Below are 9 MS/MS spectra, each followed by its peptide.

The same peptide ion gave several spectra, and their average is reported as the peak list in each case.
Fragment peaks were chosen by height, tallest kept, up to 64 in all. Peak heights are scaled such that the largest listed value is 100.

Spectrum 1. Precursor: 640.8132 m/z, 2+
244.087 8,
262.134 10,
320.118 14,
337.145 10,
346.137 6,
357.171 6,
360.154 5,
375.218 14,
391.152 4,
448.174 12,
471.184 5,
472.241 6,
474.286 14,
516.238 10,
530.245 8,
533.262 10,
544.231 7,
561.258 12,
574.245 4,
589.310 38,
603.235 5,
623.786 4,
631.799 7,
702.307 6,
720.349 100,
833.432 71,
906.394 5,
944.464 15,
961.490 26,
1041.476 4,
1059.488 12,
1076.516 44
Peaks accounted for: 262.134 -> y2 +DK, 375.218 -> y3 +I, 474.286 -> y4 +V, 589.310 -> y5 +D, 720.349 -> y6 +M, 833.432 -> y7 +L, 961.490 -> y8 +Q, 1076.516 -> y9 +D, 320.118 -> b3 +GFD, 448.174 -> b4 +Q, 561.258 -> b5 +L, 906.394 -> b8 +MDV, 944.464 -> y8-NH3, 472.241 -> y8-H2O^2+, 1059.488 -> y9-NH3, 530.245 -> y9-NH3^2+, 544.231 -> b5-NH3, 533.262 -> a5, 631.799 -> precursor-H2O^2+, 244.087 -> DQ internal, 346.137 -> MDV internal, 357.171 -> DQL internal, 360.154 -> LMD internal, 391.152 -> FDQ internal
Ranking:
1. GFDQLMDVIDK	secure
Stretches of unproven order: G1-F2, D10-K11

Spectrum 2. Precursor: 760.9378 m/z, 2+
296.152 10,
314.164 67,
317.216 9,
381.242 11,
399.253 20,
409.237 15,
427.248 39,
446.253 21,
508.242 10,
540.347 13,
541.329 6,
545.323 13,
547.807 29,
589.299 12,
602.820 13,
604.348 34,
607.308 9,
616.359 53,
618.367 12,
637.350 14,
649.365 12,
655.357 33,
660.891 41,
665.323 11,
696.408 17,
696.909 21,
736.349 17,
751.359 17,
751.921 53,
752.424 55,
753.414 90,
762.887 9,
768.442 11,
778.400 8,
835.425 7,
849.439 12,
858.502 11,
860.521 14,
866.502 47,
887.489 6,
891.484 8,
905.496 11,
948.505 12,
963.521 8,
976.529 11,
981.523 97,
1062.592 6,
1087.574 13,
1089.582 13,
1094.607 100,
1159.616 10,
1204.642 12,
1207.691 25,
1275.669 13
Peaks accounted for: 317.216 -> y3 +AVK, 446.253 -> y4 +E, 545.323 -> y5 +V, 616.359 -> y6 +A, 753.414 -> y7 +H, 866.502 -> y8 +L, 981.523 -> y9 +D, 1094.607 -> y10 +L, 547.807 -> y10^2+, 1207.691 -> y11 +I, 604.348 -> y11^2+, 660.891 -> y12^2+ +L, 696.408 -> y13^2+ +A, 314.164 -> b3 +EAL, 427.248 -> b4 +I, 655.357 -> b6 +LD, 768.442 -> b7 +L, 905.496 -> b8 +H, 976.529 -> b9 +A, 1204.642 -> b11 +VE, 602.820 -> b11^2+, 1275.669 -> b12 +A, 963.521 -> y9-H2O, 296.152 -> b3-H2O, 409.237 -> b4-H2O, 637.350 -> b6-H2O, 887.489 -> b8-H2O, 399.253 -> a4, 751.921 -> precursor-H2O^2+, 752.424 -> precursor-NH3^2+, 696.909 -> y13^2+ isotope
Ranking:
1. EALILDLHAVEAVK	secure
Stretches of unproven order: V13-K14

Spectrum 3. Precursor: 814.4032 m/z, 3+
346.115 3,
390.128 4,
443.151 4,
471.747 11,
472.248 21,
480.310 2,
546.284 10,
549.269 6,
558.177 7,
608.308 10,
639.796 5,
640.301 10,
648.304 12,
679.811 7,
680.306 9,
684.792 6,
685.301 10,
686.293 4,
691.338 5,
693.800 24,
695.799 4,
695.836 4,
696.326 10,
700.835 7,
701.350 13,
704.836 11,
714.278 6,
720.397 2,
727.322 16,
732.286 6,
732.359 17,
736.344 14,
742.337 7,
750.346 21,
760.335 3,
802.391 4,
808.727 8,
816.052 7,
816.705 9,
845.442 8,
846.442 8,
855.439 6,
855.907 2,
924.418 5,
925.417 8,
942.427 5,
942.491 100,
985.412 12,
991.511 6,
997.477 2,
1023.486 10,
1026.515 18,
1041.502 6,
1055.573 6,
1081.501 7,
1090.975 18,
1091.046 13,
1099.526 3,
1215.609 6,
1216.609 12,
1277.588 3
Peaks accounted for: 546.284 -> y4, 732.359 -> y5 +W, 845.442 -> y6 +L, 942.491 -> y7 +P, 471.747 -> y7^2+, 1055.573 -> y8 +L, 1215.609 -> y9 +C[Carbamidomethyl], 608.308 -> y9^2+, 700.835 -> y11^2+ +GQ, 1026.515 -> y17^2+, 1091.046 -> y18^2+ +E, 390.128 -> b3 +EME, 732.286 -> b6 +ADR, 942.427 -> b8 +PL, 1041.502 -> b9 +V, 693.800 -> b12^2+ +GQC[Carbamidomethyl], 750.346 -> b13^2+ +L, 846.442 -> y14-H2O^2+, 443.151 -> b4-H2O, 558.177 -> b5-H2O, 714.278 -> b6-H2O, 924.418 -> b8-H2O, 925.417 -> b8-NH3, 1023.486 -> b9-H2O, 1081.501 -> b10-NH3, 684.792 -> b12-H2O^2+, 685.301 -> b12-NH3^2+, 808.727 -> precursor-NH3^3+, 346.115 -> GQC[Carbamidomethyl] internal
Ranking:
1. EMEADRPLVGQC[Carbamidomethyl]LPLWEELR	secure
Stretches of unproven order: E1-M2, A4-R6, P7-L8, G10-Q11, E17-R20

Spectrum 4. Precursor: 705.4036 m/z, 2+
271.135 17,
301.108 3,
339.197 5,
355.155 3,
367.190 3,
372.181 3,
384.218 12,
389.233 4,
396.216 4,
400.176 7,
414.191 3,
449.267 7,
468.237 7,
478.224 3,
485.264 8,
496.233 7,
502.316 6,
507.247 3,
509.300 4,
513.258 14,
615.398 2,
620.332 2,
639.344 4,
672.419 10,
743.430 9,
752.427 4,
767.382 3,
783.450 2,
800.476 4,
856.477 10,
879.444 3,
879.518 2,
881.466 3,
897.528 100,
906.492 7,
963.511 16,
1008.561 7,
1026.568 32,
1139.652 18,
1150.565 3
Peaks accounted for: 389.233 -> y3 +EIK, 502.316 -> y4 +I, 615.398 -> y5 +L, 672.419 -> y6 +G, 800.476 -> y7 +Q, 897.528 -> y8 +P, 449.267 -> y8^2+, 1026.568 -> y9 +E, 1139.652 -> y10 +L, 271.135 -> b3 +GNV, 384.218 -> b4 +L, 513.258 -> b5 +E, 783.450 -> y7-NH3, 879.518 -> y8-H2O, 1008.561 -> y9-H2O, 367.190 -> b4-NH3, 496.233 -> b5-NH3, 485.264 -> a5, 355.155 -> EPQ internal, 396.216 -> PQGL internal, 468.237 -> LEPQ internal, 509.300 -> PQGLI internal
Ranking:
1. GNVLEPQGLIEIK	secure
Stretches of unproven order: G1-V3, E11-K13

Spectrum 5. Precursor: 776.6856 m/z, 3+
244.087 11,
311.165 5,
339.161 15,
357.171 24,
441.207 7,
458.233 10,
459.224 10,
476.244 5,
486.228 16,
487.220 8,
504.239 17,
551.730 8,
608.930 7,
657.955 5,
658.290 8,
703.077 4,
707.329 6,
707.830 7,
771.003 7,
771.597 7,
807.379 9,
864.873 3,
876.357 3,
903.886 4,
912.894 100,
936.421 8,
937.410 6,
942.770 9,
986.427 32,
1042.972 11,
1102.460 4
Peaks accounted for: 441.207 -> y3 +YMK, 876.357 -> y6 +C[Carbamidomethyl]QF, 1102.460 -> y8 +PE, 551.730 -> y8^2+, 912.894 -> y14^2+, 986.427 -> y15^2+ +F, 657.955 -> y15^3+, 1042.972 -> y16^2+ +L, 244.087 -> b2 +EN, 357.171 -> b3 +L, 504.239 -> b4 +F, 903.886 -> y14-H2O^2+, 339.161 -> b3-H2O, 486.228 -> b4-H2O, 487.220 -> b4-NH3, 476.244 -> a4, 771.003 -> precursor-NH3^3+, 658.290 -> y15^3+ isotope
Ranking:
1. ENLFPERPDQPEC[Carbamidomethyl]QFYMK	probable
Stretches of unproven order: E1-N2, P5-Q10, P11-E12, C13-F15, Y16-K18

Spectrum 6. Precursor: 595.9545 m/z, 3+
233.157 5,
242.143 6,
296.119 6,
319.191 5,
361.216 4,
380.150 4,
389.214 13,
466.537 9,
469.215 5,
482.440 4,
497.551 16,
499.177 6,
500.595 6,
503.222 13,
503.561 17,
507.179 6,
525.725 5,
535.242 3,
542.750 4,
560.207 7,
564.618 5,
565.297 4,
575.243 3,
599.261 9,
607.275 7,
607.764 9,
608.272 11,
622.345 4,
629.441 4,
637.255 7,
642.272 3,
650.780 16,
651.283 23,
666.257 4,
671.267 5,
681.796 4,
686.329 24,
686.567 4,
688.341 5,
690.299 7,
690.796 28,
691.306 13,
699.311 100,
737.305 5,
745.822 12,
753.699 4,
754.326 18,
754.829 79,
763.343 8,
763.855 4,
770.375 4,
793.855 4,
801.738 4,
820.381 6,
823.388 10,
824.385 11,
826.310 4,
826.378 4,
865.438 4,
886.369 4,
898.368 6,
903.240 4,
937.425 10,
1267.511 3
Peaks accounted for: 686.329 -> y5, 823.388 -> y6 +H, 937.425 -> y7 +N, 469.215 -> y7^2+, 542.750 -> y8^2+ +F, 607.275 -> y9^2+ +E, 650.780 -> y10^2+ +S, 699.311 -> y11^2+ +P, 466.537 -> y11^3+, 763.343 -> y12^2+ +Q, 389.214 -> b3 +FLQ, 642.272 -> y10-NH3^2+, 690.299 -> y11-H2O^2+, 690.796 -> y11-NH3^2+, 754.326 -> y12-H2O^2+, 754.829 -> y12-NH3^2+, 233.157 -> a2, 361.216 -> a3, 242.143 -> LQ internal, 575.243 -> PSEFN internal, 651.283 -> y10^2+ isotope, 691.306 -> y11-NH3^2+ isotope, 763.855 -> y12^2+ isotope, 824.385 -> y6 isotope
Ranking:
1. FLQPSEFNHTC[Carbamidomethyl]LHR	secure
Stretches of unproven order: F1-L2, T10-R14

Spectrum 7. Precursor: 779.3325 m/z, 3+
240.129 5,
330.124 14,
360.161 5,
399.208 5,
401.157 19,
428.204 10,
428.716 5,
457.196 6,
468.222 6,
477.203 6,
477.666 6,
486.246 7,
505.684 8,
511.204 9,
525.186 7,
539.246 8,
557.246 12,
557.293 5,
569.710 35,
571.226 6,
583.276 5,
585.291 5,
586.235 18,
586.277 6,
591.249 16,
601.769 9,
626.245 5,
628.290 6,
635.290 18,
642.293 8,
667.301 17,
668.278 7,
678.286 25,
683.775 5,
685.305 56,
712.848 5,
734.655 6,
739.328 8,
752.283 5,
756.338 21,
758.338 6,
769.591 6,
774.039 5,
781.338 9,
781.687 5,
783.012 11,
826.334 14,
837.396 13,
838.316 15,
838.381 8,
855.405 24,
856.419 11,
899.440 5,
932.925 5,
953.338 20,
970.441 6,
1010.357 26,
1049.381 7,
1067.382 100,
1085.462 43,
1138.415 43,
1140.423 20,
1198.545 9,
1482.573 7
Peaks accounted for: 591.249 -> y5, 678.286 -> y6 +S, 838.316 -> y7 +C[Carbamidomethyl], 953.338 -> y8 +D, 1010.357 -> y9 +G, 505.684 -> y9^2+, 1067.382 -> y10 +G, 1138.415 -> y11 +A, 569.710 -> y11^2+, 626.245 -> y12^2+ +L, 683.775 -> y13^2+ +D, 826.334 -> y16^2+ +AVD, 330.124 -> b3 +EAE, 401.157 -> b4 +A, 586.235 -> b6 +QG, 685.305 -> b7 +V, 756.338 -> b8 +A, 855.405 -> b9 +V, 970.441 -> b10 +D, 1085.462 -> b11 +D, 1198.545 -> b12 +L, 1049.381 -> y10-H2O, 525.186 -> y10-H2O^2+, 511.204 -> b5-H2O, 667.301 -> b7-H2O, 668.278 -> b7-NH3, 739.328 -> b8-NH3, 837.396 -> b9-H2O, 838.381 -> b9-NH3, 856.419 -> b9 isotope
Ranking:
1. EAEAQGVAVDDLAGGDC[Carbamidomethyl]SDEAEK	secure
Stretches of unproven order: E1-E3, Q5-G6, D19-K23

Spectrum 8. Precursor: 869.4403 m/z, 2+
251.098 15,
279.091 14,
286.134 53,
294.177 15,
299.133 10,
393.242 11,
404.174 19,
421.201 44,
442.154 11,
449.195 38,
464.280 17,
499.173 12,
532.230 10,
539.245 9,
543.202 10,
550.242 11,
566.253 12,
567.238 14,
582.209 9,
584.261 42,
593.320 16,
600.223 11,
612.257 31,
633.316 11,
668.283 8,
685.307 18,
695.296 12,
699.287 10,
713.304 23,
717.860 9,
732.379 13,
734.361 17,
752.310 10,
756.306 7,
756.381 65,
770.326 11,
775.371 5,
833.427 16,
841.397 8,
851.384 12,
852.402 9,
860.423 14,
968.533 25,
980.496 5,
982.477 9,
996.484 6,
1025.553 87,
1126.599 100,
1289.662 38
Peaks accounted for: 294.177 -> y2 +FK, 393.242 -> y3 +V, 464.280 -> y4 +A, 593.320 -> y5 +E, 756.381 -> y6 +Y, 968.533 -> y8 +VI, 1025.553 -> y9 +G, 1126.599 -> y10 +T, 1289.662 -> y11 +Y, 286.134 -> b3 +GLD, 449.195 -> b4 +Y, 612.257 -> b5 +Y, 713.304 -> b6 +T, 770.326 -> b7 +G, 982.477 -> b9 +VI, 717.860 -> y12-H2O^2+, 775.371 -> y13-H2O^2+, 695.296 -> b6-H2O, 752.310 -> b7-H2O, 851.384 -> b8-H2O, 421.201 -> a4, 584.261 -> a5, 685.307 -> a6, 860.423 -> precursor-H2O^2+, 251.098 -> DY-CO internal, 279.091 -> DY internal, 442.154 -> DYY internal, 543.202 -> DYYT internal, 852.402 -> b8-H2O isotope
Ranking:
1. GLDYYTGVIYEAVFK	secure
Stretches of unproven order: G1-D3, V8-I9, F14-K15

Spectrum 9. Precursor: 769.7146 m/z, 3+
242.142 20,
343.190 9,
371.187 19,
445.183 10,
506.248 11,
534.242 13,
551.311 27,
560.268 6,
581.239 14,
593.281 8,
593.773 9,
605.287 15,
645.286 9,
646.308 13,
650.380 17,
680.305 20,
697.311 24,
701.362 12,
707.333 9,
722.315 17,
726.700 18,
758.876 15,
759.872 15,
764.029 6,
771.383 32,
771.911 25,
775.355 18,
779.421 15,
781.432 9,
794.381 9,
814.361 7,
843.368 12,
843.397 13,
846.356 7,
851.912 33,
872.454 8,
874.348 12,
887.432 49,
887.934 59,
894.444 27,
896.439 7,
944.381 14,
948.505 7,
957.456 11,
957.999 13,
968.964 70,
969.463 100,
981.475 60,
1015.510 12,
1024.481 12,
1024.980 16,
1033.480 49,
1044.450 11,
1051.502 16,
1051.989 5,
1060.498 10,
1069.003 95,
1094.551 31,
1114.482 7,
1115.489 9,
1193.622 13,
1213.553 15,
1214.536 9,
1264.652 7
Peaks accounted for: 551.311 -> y5, 650.380 -> y6 +V, 779.421 -> y7 +E, 894.444 -> y8 +D, 981.475 -> y9 +S, 1094.551 -> y10 +I, 1193.622 -> y11 +V, 1264.652 -> y12 +A, 701.362 -> y13^2+ +H, 758.876 -> y14^2+ +D, 851.912 -> y15^2+ +W, 887.432 -> y16^2+ +A, 968.964 -> y17^2+ +Y, 1033.480 -> y18^2+ +E, 1069.003 -> y19^2+ +A, 242.142 -> b3 +GLA, 371.187 -> b4 +E, 534.242 -> b5 +Y, 605.287 -> b6 +A, 1114.482 -> b10, 1213.553 -> b11 +V, 707.333 -> b13^2+ +IS, 843.397 -> y15-NH3^2+, 1024.980 -> y18-NH3^2+, 1060.498 -> y19-NH3^2+, 343.190 -> a4, 506.248 -> a5, 764.029 -> precursor-NH3^3+, 445.183 -> ISDE internal, 887.934 -> y16^2+ isotope, 969.463 -> y17^2+ isotope, 1115.489 -> b10 isotope, 1214.536 -> b11 isotope
Ranking:
1. GLAEYAWDHAVISDEVYGAIK	secure
Stretches of unproven order: G1-L2, Y17-K21

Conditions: Taxonomy: Zea mays. Fragmentation used: CID.